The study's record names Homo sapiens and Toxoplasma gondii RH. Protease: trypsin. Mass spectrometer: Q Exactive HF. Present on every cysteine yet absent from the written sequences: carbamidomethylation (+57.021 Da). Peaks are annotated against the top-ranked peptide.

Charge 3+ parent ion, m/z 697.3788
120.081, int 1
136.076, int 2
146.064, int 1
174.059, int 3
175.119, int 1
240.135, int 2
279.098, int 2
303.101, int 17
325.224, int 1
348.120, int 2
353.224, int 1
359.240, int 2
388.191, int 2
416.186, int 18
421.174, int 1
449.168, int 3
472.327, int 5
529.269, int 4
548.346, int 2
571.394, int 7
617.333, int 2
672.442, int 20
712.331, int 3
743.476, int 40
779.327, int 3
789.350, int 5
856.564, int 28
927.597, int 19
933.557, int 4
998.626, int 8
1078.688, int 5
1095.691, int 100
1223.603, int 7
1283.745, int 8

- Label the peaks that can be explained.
  175.119 y1 +R, 359.240 y3 +LA, 472.327 y4 +L, 571.394 y5 +V, 672.442 y6 +T, 743.476 y7 +A, 856.564 y8 +L, 927.597 y9 +A, 1095.691 y11 +PA, 548.346 y11^2, 174.059 b1 +(ac)-M, 303.101 b2 +E, 416.186 b3 +L, 529.269 b4 +I, 789.350 b6-H2O, 146.064 a1, 388.191 a3, 240.135 internal-PAA, 279.098 internal-YD, 136.076 Y immonium

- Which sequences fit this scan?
  (ac)-MELIYDSTPAALATVLLAR (0.99)

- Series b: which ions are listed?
  b1, b2, b3 and b4.

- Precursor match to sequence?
  The theoretical m/z is 697.3783, which gives an error of +0.8 ppm.

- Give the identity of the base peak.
  The signal at m/z 1095.691 is annotated y11: the last 11 residues (PAALATVLLAR), charge 1+.

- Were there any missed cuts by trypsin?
  No missed cleavages.